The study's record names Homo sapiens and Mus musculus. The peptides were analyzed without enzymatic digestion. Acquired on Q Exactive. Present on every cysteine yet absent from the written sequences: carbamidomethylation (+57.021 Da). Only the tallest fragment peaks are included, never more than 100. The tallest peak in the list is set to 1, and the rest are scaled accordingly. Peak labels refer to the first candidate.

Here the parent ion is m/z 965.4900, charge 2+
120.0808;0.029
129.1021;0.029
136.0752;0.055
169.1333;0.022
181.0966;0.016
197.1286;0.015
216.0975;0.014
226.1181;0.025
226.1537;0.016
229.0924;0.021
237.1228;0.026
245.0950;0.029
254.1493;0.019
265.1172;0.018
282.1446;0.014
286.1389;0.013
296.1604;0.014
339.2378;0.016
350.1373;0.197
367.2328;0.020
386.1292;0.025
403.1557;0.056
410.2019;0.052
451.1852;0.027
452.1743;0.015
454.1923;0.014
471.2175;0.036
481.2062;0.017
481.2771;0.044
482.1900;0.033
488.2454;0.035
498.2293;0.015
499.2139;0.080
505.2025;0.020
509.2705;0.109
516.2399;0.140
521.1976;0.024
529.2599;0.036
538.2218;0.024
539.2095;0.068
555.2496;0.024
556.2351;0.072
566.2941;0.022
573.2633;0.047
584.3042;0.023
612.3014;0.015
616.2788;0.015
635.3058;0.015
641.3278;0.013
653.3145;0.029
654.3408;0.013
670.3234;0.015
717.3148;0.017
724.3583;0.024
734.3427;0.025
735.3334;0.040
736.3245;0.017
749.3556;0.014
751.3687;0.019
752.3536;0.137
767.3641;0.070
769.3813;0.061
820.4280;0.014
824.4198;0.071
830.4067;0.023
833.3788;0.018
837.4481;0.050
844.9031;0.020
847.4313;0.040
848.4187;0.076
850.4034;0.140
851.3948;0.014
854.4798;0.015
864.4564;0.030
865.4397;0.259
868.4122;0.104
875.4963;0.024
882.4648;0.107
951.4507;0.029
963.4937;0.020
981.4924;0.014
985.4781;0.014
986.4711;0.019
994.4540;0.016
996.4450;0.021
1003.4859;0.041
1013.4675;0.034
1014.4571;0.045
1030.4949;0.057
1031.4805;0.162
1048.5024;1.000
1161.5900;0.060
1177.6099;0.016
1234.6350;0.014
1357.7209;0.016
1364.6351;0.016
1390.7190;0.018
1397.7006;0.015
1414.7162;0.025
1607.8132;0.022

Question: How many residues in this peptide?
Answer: The peptide is 19 residues long.

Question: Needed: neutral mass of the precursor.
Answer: Subtract 1.00728 from the m/z and multiply the result by 2: 1928.965 Da.

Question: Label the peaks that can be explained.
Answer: 181.10 (y1); 282.14 (y2); 951.45 (y9); 1048.50 (y10); 1161.59 (y11); 1357.72 (y13); 1414.72 (y14); 403.16 (b4); 516.24 (b5); 573.26 (b6); 670.32 (b7); 769.38 (b8); 882.46 (b9); 1177.61 (b12); 1390.72 (b14); 735.33 (y7-H2O); 736.32 (y7-NH3); 1030.49 (y10-H2O); 1031.48 (y10-NH3); 1397.70 (y14-NH3); 386.13 (b4-NH3); 498.23 (b5-H2O); 499.21 (b5-NH3); 555.25 (b6-H2O); 556.24 (b6-NH3); 751.37 (b8-H2O); 752.35 (b8-NH3); 864.46 (b9-H2O); 865.44 (b9-NH3); 488.25 (a5); 854.48 (a9); 169.13 (int. PV-CO); 197.13 (int. PV); 216.10 (int. TN); 229.09 (int. NN); 254.15 (int. GPV); 296.16 (int. PPT); 367.23 (int. LGPV); 410.20 (int. PPTN); 509.27 (int. PPTNV); 566.29 (int. PPTNVG); 136.08 (imm(Y))

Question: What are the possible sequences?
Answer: SSNNLGPVLPPTNVGSNTY-(-0.98) [99%]

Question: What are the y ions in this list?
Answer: y1, y2, y9, y10, y11, y13 and y14.